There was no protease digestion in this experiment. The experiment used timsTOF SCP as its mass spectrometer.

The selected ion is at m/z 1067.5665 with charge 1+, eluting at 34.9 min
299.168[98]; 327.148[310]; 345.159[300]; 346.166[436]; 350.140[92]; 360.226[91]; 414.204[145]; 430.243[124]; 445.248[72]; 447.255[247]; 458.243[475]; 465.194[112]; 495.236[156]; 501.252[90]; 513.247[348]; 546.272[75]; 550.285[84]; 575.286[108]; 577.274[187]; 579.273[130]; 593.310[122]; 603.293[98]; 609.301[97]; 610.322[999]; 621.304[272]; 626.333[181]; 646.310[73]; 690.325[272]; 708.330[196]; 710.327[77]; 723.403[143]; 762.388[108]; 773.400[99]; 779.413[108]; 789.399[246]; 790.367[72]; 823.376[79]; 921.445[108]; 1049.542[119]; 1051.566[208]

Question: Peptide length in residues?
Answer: A total of 9 residues.

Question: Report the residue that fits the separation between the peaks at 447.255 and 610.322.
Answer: The residue matching the gap of 163.067 is tyrosine (Y), residue mass 163.063.

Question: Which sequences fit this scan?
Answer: GTWIYSVNK (99%)

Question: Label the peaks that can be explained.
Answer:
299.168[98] [unknown]; 327.148[310] [unknown]; 345.159[300] [b3]; 346.166[436] [unknown]; 350.140[92] [unknown]; 360.226[91] [y3]; 414.204[145] [unknown]; 430.243[124] [a4]; 445.248[72] [unknown]; 447.255[247] [y4]; 458.243[475] [b4]; 465.194[112] [unknown]; 495.236[156] [unknown]; 501.252[90] [unknown]; 513.247[348] [unknown]; 546.272[75] [unknown]; 550.285[84] [unknown]; 575.286[108] [unknown]; 577.274[187] [unknown]; 579.273[130] [unknown]; 593.310[122] [a5]; 603.293[98] [b5-H2O]; 609.301[97] [unknown]; 610.322[999] [y5]; 621.304[272] [b5]; 626.333[181] [unknown]; 646.310[73] [unknown]; 690.325[272] [b6-H2O]; 708.330[196] [b6]; 710.327[77] [unknown]; 723.403[143] [y6]; 762.388[108] [unknown]; 773.400[99] [unknown]; 779.413[108] [unknown]; 789.399[246] [b7-H2O]; 790.367[72] [unknown]; 823.376[79] [unknown]; 921.445[108] [b8]; 1049.542[119] [parent-H2O]; 1051.566[208] [unknown]

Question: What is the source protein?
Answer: E3 ubiquitin-protein ligase XIAP (XIAP, P98170), residues 273 to 281.

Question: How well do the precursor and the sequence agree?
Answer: Calc. m/z 1067.5520, error +13.6 ppm.

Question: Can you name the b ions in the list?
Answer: b3, b4, b5, b6 and b8.

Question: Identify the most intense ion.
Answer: mz=610.322; ion=y5; description=the last 5 residues (YSVNK), charge 1+